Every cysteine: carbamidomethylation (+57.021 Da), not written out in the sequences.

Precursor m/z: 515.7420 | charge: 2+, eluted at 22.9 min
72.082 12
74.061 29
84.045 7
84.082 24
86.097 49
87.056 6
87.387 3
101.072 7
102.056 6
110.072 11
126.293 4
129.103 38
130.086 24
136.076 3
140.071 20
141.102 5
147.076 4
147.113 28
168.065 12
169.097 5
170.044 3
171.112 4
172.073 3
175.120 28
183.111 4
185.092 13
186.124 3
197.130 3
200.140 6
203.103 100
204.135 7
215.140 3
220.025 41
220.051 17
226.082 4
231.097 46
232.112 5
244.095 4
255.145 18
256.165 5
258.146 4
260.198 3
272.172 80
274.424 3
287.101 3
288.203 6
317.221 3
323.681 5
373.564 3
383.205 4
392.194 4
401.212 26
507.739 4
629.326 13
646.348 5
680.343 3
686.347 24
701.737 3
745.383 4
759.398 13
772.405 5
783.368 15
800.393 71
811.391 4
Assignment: TENGDIEPR
Estimated probability: 99%
Modified residues: none | Elemental formula: C41H67N13O18 | Calculated mass: 1029.4727 Da | Intensity explained: 58% | Species: Drosophila melanogaster | Specificity: one end was not made by the enzyme | Residues the ladder does not order: T1-E2, D5-I6
Annotation:
175.120  y1
272.172  y2
401.212  y3
629.326  y5
686.347  y6
800.393  y7
231.097  b2
255.145  y2-17
383.205  y3-18
783.368  y7-17
74.061  a1
203.103  a2
172.073  internal NG
226.082  internal EN-18
244.095  internal EN
287.101  internal NGD
84.045  immonium E-18
86.097  immonium L/I
87.056  immonium N
102.056  immonium E

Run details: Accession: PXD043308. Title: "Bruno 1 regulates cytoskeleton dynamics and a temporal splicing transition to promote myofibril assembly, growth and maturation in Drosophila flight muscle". In terms of species, the sample is from Drosophila melanogaster. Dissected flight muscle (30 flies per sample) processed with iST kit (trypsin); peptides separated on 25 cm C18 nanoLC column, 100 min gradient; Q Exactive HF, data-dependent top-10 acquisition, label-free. Conditions of this sample: material: flight muscle. The digesting enzyme was trypsin. These are HCD spectra acquired on Q Exactive HF.